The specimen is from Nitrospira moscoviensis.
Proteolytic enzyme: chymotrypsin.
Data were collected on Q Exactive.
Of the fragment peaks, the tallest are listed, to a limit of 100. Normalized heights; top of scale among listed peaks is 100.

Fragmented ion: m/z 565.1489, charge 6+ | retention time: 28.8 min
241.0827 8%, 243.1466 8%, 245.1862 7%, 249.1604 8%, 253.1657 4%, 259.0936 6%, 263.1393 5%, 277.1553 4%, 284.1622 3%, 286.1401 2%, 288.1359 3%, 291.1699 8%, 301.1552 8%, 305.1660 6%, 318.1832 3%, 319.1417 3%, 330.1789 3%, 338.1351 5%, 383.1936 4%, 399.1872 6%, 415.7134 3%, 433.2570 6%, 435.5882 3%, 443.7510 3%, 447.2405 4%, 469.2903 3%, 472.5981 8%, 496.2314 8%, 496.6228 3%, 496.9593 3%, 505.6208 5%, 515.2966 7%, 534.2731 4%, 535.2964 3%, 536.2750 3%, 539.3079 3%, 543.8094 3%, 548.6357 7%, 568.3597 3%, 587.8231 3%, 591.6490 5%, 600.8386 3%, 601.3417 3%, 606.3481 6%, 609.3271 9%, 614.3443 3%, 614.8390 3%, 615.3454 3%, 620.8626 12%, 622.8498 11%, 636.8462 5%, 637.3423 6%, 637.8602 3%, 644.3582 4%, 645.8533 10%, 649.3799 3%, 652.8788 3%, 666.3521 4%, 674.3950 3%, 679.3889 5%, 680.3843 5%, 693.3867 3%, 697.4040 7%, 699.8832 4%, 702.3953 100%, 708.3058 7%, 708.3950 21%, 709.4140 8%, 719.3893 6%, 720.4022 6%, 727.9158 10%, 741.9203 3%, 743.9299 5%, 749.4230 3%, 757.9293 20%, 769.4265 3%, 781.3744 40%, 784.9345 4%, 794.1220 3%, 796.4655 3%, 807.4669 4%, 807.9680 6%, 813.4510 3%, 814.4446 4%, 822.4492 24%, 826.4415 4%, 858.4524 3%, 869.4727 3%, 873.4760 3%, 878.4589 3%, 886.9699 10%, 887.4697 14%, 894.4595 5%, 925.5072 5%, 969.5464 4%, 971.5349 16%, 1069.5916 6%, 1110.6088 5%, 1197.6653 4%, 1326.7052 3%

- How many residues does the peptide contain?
  The peptide has 29 residues.

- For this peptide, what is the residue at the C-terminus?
  Leucine or isoleucine, L/I.

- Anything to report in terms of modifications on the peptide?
  No, none.

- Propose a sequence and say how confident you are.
  GFNKSGKEVARIQVEEPIYIRPAERVTWL, near certain, 99%

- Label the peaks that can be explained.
  y11^2+ (702.40), b15^2+ (822.45), b13^2+ (708.40), b14^2+ (757.93), y8 (971.53), b16^2+ 13C (887.47), y10^2+ (620.86), b16^2+ (886.97), internal EE-18 (241.08), internal IY-28 (249.16), b13^3+ (472.60), internal NK (243.15), b15^3+ (548.64), internal EE (259.09), b7 (719.39), internal YIR (433.26), y13^2+ 13C (807.97), y9-17 (1110.61), b16^3+ (591.65), b14^3+ (505.62), y13^2+ (807.47), b5 (534.27), b12^2+ (644.36), b4 (447.24), b13-17^2+ (699.88), internal IY (277.16), b3 (319.14), b14-17^2+ (749.42), b15-18^2+ (813.45), y2 (318.18), b11^2+ (587.82), b8-18^2+ (415.71), y5 (674.40), b16-17^2+ (878.46), internal NKS (330.18), y11-18^2+ (693.39), internal ARIQ (469.29), internal TW (288.14)

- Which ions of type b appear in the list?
  b3, b4, b5, b7, b11, b12, b13, b14, b15 and b16.

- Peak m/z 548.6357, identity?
  m/z 548.6357 is identified as b15^3+, representing the first 15 residues (GFNKSGKEVARIQVE), charge 3+.

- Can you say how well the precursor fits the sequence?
  Error in ppm: +5.6 (calculated m/z 565.1457).